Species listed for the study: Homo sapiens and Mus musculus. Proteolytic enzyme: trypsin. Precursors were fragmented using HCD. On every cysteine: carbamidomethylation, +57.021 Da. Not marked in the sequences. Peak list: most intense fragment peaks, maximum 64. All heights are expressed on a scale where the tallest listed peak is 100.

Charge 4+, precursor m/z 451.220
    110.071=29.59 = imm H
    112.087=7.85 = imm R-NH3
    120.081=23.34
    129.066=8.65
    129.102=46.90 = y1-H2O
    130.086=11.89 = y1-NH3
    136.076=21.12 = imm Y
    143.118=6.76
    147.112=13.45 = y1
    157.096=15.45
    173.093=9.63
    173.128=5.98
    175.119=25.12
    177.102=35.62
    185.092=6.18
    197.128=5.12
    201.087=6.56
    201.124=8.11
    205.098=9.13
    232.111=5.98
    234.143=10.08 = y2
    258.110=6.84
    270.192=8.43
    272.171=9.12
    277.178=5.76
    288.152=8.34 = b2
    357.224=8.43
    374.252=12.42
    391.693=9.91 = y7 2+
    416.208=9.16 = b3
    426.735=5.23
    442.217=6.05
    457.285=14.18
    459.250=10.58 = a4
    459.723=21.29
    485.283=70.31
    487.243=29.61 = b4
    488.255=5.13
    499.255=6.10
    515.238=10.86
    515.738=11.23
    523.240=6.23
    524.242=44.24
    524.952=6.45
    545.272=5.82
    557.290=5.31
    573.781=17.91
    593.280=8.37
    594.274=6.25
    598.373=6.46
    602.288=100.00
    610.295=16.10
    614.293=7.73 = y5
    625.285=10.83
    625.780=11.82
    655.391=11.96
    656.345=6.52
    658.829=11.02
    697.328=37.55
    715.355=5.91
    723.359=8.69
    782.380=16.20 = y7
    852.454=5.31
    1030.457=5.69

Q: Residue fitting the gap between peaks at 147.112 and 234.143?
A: Spacing 87.031 -> serine (S), residue mass 87.032.

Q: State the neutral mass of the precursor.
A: Applying (m/z − 1.00728) × 4 yields 1800.851 Da.

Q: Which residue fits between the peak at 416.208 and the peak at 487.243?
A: That is a gap of 71.035, so it matches alanine (A) (residue mass 71.037).

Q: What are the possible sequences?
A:
* RMQALEQYPAHENSK, 99%

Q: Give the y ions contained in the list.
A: y1, y2, y5 and y7.

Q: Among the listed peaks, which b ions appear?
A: b2, b3 and b4.

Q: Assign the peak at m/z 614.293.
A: The peak at m/z 614.293 comes from y5, that is, the last 5 residues (HENSK), charge 1+.